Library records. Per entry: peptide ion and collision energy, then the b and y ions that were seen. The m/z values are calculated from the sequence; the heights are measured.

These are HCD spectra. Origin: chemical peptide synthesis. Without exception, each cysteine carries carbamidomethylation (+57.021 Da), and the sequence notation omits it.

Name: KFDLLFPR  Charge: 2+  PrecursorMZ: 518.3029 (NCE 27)
175.1190 / 20 <y1+>
272.1717 / 110 <y2+>
276.1707 / 130 <b2+>
391.1976 / 120 <b3+>
419.2401 / 250 <y3+>
504.2816 / 60 <b4+>
532.3242 / 290 <y4+>
617.3657 / 70 <b5+>
645.4083 / 360 <y5+>
760.4352 / 839 <y6+>
764.4341 / 50 <b6+>
907.5036 / 999 <y7+>

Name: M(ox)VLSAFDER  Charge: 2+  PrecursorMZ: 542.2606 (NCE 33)
175.1190 / 200 <y1+>
247.1111 / 340 <b2+>
304.1616 / 559 <y2+>
360.1952 / 220 <b3+>
419.1885 / 40 <y3+>
566.2569 / 120 <y4+>
637.2940 / 190 <y5+>
724.3260 / 809 <y6+>
837.4101 / 999 <y7+>
936.4785 / 110 <y8+>

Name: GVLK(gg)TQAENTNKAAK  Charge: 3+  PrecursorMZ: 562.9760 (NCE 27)
147.1128 / 30 <y1+>
157.0972 / 140 <b2+>
218.1499 / 20 <y2+>
270.1812 / 50 <b3+>
289.1870 / 20 <y3+>
373.7114 / 40 <y7++>
438.2327 / 20 <y8++>
473.7513 / 40 <y9++>
512.3191 / 80 <b4+>
528.2776 / 10 <b9++>
531.3250 / 20 <y5+>
537.7805 / 50 <y10++>
588.3044 / 430 <y11++>
613.3668 / 10 <b5+>
632.3726 / 40 <y6+>
709.3734 / 629 <y12++>
735.3890 / 10 <b13++>
741.4254 / 10 <b6+>
746.4155 / 100 <y7+>
765.9153 / 999 <y13++>
770.9075 / 20 <b14++>
812.4625 / 20 <b7+>
875.4581 / 50 <y8+>
941.5051 / 10 <b8+>
946.4952 / 70 <y9+>
1074.5538 / 20 <y10+>
1175.6014 / 50 <y11+>

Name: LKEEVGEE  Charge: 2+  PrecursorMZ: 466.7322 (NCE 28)
148.0604 / 999 <y1+>
242.1863 / 160 <b2+>
277.1030 / 60 <y2+>
334.1245 / 160 <y3+>
371.2289 / 60 <b3+>
393.2056 / 70 <b7++>
433.1929 / 120 <y4+>
500.2715 / 100 <b4+>
562.2355 / 20 <y5+>
599.3399 / 240 <b5+>
656.3614 / 170 <b6+>
691.2781 / 40 <y6+>
785.4039 / 300 <b7+>
819.3730 / 180 <y7+>

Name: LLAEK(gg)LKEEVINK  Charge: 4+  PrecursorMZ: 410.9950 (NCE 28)
147.1128 / 529 <y1+>
187.6235 / 80 <y3++>
227.1754 / 709 <b2+>
261.1557 / 989 <y2+>
374.2398 / 999 <y3+>
472.2682 / 290 <y11+++>
473.3082 / 260 <y4+>
509.9629 / 130 <y12+++>
602.3508 / 420 <y5+>
607.8588 / 519 <y9++>
672.3801 / 779 <y10++>
707.8986 / 629 <y11++>
731.3934 / 260 <y6+>

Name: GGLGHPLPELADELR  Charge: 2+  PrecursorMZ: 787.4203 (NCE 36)
175.1190 / 140 <y1+>
228.1343 / 20 <b3+>
285.1557 / 20 <b4+>
288.2030 / 190 <y2+>
417.2456 / 230 <y3+>
422.2146 / 350 <b5+>
423.2218 / 40 <y7++>
471.7482 / 30 <y8++>
519.2674 / 50 <b6+>
532.2725 / 30 <y4+>
603.3097 / 30 <y5+>
632.3515 / 60 <b7+>
645.3461 / 10 <y11++>
716.3937 / 100 <y6+>
845.4363 / 40 <y7+>
942.4891 / 380 <y8+>
1055.5731 / 90 <y9+>
1152.6259 / 999 <y10+>
1157.5950 / 20 <b12+>
1289.6848 / 10 <y11+>
1346.7063 / 20 <y12+>

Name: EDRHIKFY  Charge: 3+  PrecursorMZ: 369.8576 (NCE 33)
182.0812 / 999 <y1+>
269.6221 / 110 <b4++>
329.1496 / 150 <y2+>
401.1779 / 529 <b3+>
457.2445 / 70 <y3+>
463.7458 / 210 <b7++>
538.2368 / 669 <b4+>
651.3209 / 440 <b5+>
779.4158 / 130 <b6+>

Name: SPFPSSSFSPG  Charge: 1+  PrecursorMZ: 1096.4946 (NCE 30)
173.0921 / 130 <y2+>
185.0921 / 230 <b2+>
332.1605 / 430 <b3+>
429.2133 / 260 <b4+>
516.2453 / 290 <b5+>
603.2773 / 250 <b6+>
690.3093 / 150 <b7+>
765.3414 / 999 <y8+>
837.3777 / 250 <b8+>
924.4098 / 420 <b9+>

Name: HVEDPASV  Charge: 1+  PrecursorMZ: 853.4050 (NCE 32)
205.1183 / 30 <y2+>
237.1346 / 629 <b2+>
366.1772 / 140 <b3+>
373.2082 / 230 <y4+>
481.2041 / 999 <b4+>
488.2351 / 40 <y5+>
578.2569 / 40 <b5+>
617.2777 / 30 <y6+>
649.2940 / 120 <b6+>
736.3260 / 90 <b7+>

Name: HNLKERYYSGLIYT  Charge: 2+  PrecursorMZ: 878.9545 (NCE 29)
252.1091 / 290 <b2+>
283.1288 / 190 <y2+>
365.1932 / 70 <b3+>
493.2881 / 20 <b4+>
552.7829 / 30 <b8++>
596.2989 / 30 <b9++>
624.8096 / 170 <b10++>
681.3517 / 999 <b11++>
737.8937 / 919 <b12++>
778.4318 / 10 <b6+>
810.4250 / 30 <y13++>
819.4254 / 390 <b13++>
941.4952 / 10 <b7+>
1104.5585 / 30 <b8+>
1135.5782 / 20 <y9+>
1191.5906 / 10 <b9+>
1248.6119 / 40 <b10+>
1264.6208 / 40 <y10+>
1361.6960 / 170 <b11+>
1392.7158 / 60 <y11+>
1474.7802 / 130 <b12+>
1505.7998 / 80 <y12+>
1619.8428 / 40 <y13+>

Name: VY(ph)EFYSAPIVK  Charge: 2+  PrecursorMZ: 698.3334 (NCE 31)
147.1128 / 130 <y1+>
246.1812 / 230 <y2+>
343.1053 / 999 <b2+>
359.2653 / 30 <y3+>
456.3181 / 799 <y4+>
472.1479 / 849 <b3+>
527.3552 / 210 <y5+>
614.3872 / 529 <y6+>
619.2164 / 210 <b4+>
777.4505 / 569 <y7+>
782.2797 / 40 <b5+>
869.3117 / 20 <b6+>
924.5189 / 460 <y8+>
940.3488 / 60 <b7+>
1053.5615 / 490 <y9+>
1150.4856 / 10 <b9+>
1296.5912 / 250 <y10+>

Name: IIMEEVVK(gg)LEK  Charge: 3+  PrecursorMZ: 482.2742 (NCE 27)
147.1128 / 350 <y1+>
227.1754 / 569 <b2+>
276.1554 / 180 <y2+>
358.2159 / 60 <b3+>
365.7265 / 240 <y5++>
389.2395 / 380 <y3+>
415.2607 / 100 <y6++>
487.2585 / 60 <b4+>
544.3033 / 140 <y8++>
609.8235 / 899 <y9++>
616.3011 / 310 <b5+>
631.3774 / 999 <y4+>
666.3656 / 380 <y10++>
715.3695 / 240 <b6+>
730.4457 / 909 <y5+>
829.5142 / 390 <y6+>
958.5568 / 639 <y7+>
1087.5994 / 380 <y8+>

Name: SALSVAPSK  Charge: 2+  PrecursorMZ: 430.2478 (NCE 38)
147.1128 / 170 <y1+>
159.0764 / 250 <b2+>
234.1448 / 230 <y2+>
272.1605 / 40 <b3+>
331.1976 / 999 <y3+>
402.2347 / 340 <y4+>
501.3031 / 80 <y5+>
588.3351 / 270 <y6+>
701.4192 / 60 <y7+>